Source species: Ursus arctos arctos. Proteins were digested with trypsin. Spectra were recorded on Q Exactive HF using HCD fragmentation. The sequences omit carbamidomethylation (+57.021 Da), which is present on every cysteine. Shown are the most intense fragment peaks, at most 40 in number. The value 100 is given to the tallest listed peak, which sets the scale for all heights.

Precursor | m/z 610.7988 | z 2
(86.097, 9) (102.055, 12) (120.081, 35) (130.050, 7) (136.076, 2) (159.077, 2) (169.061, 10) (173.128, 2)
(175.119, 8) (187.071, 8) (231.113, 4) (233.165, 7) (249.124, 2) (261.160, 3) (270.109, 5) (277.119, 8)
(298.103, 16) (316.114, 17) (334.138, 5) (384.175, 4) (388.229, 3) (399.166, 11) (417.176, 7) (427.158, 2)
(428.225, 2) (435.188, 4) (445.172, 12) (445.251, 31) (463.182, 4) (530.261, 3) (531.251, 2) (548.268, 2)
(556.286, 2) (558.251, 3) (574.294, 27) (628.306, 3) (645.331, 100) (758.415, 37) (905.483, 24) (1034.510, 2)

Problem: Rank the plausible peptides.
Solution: EGEFIAEGGGVR
Match probability: 99%

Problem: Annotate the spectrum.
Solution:
m/z 175.12: y1
m/z 388.23: y4
m/z 445.25: y5
m/z 574.29: y6
m/z 645.33: y7
m/z 758.42: y8
m/z 905.48: y9
m/z 187.07: b2
m/z 316.11: b3
m/z 463.18: b4
m/z 428.23: y5-NH3
m/z 556.29: y6-H2O
m/z 628.31: y7-NH3
m/z 169.06: b2-H2O
m/z 298.10: b3-H2O
m/z 445.17: b4-H2O
m/z 558.25: b5-H2O
m/z 102.06: a1
m/z 159.08: a2
m/z 435.19: a4
m/z 233.17: int FI-CO
m/z 249.12: int EF-CO
m/z 261.16: int FI
m/z 277.12: int EF
m/z 334.14: int GEF
m/z 86.10: Imm-L/I
m/z 120.08: Imm-F

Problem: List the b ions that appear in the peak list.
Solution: b2, b3 and b4.

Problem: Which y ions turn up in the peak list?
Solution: y1, y4, y5, y6, y7, y8 and y9.

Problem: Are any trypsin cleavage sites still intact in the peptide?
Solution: No site was missed.

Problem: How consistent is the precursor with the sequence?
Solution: Taking 610.7989 as the calculated m/z, the error equals -0.2 ppm.